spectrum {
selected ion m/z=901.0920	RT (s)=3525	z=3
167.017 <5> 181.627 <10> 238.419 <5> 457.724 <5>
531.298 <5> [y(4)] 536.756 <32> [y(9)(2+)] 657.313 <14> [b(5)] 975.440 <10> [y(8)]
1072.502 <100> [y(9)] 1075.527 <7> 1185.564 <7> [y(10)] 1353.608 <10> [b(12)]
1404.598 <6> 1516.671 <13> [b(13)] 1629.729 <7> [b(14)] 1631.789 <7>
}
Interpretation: GWYHIPQVGEEGYIPGEEEAWVR (highly likely, 90%)
Mods: none; Molecular formula: C125H173N31O37; Precursor error: -2.5 ppm; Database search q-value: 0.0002; Neutral mass: 2700.254 Da; Order not fixed by the main ion series: G1-I5, P6-G12, G16-E19, A20-R23

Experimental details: Sampled organism(s): Saccharomyces cerevisiae. Sample details: strain: BY4741; material: isolated vacuoles; genotype: wild type; time: stationary phase. Peptides were generated by digestion with trypsin. Acquisition: HCD on Orbitrap Eclipse.